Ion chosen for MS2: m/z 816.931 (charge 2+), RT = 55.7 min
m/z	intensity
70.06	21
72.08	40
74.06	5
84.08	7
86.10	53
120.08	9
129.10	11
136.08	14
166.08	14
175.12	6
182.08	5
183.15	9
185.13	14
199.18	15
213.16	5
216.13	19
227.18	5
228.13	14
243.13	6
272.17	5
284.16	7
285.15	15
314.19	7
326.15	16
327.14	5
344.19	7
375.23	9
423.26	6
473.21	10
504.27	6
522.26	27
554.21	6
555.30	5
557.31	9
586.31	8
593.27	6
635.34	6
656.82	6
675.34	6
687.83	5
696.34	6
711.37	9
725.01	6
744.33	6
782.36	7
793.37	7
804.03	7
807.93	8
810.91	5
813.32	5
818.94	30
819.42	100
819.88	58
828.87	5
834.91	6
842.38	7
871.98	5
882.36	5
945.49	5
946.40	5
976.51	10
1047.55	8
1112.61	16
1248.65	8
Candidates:
  SKQELADMLLELSR - confident, 99%
Mods: none
Calculated monoisotopic mass: 1631.8553 Da
Matched intensity: 18%
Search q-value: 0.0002
Organism: Methylotuvimicrobium alcaliphilum
Stretches of unproven order: S1-K2, E4-L5, D7-L10, L12-S13
Ion assignments: y1 175.12 | y3 375.23 | y4 504.27 | y8 976.51 | y9 1047.55 | b2 216.13 | b3 344.19 | b5 586.31 | prec-H2O^2 807.93 | imm K-NH3 84.08 | imm L/I 86.10

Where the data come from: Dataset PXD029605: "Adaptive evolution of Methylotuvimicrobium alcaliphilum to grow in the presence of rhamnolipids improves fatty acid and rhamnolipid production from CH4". Species of origin: Methylotuvimicrobium alcaliphilum 20Z. Batch cultures in 10 ml Pi medium (3% NaCl) under methane:air at 30°C; cells harvested at 24 and 48 h, stored at −80°C; whole-proteome digestion and LC-MS/MS per published protocol; label-free NSAF quantification. The sample: material: cells; medium: Pi medium with methane. Digestion was done with trypsin. Data were collected on 6550 iFunnel Q-TOF LC/MS.